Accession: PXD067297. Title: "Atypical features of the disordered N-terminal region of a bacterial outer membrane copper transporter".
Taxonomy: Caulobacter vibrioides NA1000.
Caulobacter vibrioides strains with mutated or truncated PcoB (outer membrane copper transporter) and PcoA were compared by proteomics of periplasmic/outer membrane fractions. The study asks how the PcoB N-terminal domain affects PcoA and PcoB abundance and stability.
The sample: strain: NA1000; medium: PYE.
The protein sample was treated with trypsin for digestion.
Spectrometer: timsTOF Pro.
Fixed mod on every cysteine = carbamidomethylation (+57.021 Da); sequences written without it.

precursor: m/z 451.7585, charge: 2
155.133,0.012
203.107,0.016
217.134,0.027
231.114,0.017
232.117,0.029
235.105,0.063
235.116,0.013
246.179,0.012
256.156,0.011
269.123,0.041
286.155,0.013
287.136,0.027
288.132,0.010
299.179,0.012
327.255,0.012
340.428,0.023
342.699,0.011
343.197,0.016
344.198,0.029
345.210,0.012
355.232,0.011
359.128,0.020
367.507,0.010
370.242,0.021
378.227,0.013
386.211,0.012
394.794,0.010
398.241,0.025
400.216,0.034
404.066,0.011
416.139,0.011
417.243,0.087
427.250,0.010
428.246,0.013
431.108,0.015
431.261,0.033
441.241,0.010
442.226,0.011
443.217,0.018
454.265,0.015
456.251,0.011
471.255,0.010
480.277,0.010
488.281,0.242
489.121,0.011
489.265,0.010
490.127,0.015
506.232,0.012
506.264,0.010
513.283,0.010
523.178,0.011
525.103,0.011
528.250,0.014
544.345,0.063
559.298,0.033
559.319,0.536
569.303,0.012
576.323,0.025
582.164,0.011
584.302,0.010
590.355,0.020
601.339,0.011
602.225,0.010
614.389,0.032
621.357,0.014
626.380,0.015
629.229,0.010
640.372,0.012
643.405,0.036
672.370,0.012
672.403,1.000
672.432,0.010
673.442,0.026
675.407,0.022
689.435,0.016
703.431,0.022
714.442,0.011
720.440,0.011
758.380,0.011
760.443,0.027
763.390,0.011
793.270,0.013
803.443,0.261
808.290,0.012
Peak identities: 231.114 = b2; 287.136 = y2-NH3; 344.198 = b3; 400.216 = y3-NH3; 417.243 = y3; 471.255 = y4-NH3; 488.281 = y4; 559.319 = y5; 672.403 = y6; 803.443 = y7
Possible identities:
- VMLAALER (near certain, 99%)
Modifications: none
Molecular formula: C39H71N11O11S
Theoretical neutral mass: 901.5055 Da
Matched intensity: 64%
Cleavages seen: 5 of 7
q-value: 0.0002
Protein's organism: Caulobacter vibrioides
Order not shown by the fragments: L6-R8